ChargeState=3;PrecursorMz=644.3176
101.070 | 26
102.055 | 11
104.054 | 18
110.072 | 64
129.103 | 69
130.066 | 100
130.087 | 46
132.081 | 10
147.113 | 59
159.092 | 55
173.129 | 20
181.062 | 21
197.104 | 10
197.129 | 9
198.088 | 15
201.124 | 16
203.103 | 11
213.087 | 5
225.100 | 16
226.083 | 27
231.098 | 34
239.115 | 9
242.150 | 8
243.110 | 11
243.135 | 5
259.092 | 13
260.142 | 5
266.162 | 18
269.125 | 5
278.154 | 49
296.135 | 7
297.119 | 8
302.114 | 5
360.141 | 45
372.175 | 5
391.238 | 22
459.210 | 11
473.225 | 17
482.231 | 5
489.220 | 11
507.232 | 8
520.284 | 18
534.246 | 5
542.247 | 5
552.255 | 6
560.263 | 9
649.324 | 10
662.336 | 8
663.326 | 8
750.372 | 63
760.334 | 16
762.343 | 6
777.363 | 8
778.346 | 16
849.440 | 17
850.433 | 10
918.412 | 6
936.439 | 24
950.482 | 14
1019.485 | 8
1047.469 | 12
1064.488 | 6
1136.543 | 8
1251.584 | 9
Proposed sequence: QNATHKDWTVTEELMK - 99%
Modified residues: none
Formula: C83H131N23O28S
Calculated mass: 1929.9255 Da
Bonds covered: 11 of 15
Protein: Knotted carbamoyltransferase YgeW (ygeW, A0A0B7GWW4)
Measured neutral mass: 1929.931 Da
Residues the ladder does not order: Q1-N2, A3-H5, D7-W8
Identified fragments:
147.113	y1
278.154	y2
391.238	y3
520.284	y4
649.324	y5
750.372	y6
849.440	y7
950.482	y8
1251.584	y10
243.110	b2
552.255	b5
129.103	y1-H2O
130.087	y1-NH3
260.142	y2-H2O
225.100	b2-H2O
226.083	b2-NH3
296.135	b3-H2O
297.119	b3-NH3
534.246	b5-H2O
662.336	b6-H2O
663.326	b6-NH3
777.363	b7-H2O
778.346	b7-NH3
482.231	b8-H2O++
1064.488	b9-H2O
762.343	b13-NH3++
101.070	a1
173.129	internal TV-CO
201.124	internal TV
203.103	internal TE-CO
213.087	internal TE-H2O
231.098	internal TE
239.115	internal TH
243.135	internal EL
259.092	internal EE
266.162	internal HK
302.114	internal DW
360.141	internal TEE
372.175	internal EEL
459.210	internal VTEE
473.225	internal TEEL
102.055	immonium E
104.054	immonium M
110.072	immonium H
159.092	immonium W

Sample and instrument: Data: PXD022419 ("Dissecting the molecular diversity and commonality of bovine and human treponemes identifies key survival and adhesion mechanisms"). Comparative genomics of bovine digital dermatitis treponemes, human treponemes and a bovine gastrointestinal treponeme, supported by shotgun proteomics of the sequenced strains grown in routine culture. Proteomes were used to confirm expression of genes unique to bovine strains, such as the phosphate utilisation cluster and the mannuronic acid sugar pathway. Experimental condition: material: cell pellet. Digestion protease: trypsin. Source instrument: Q Exactive.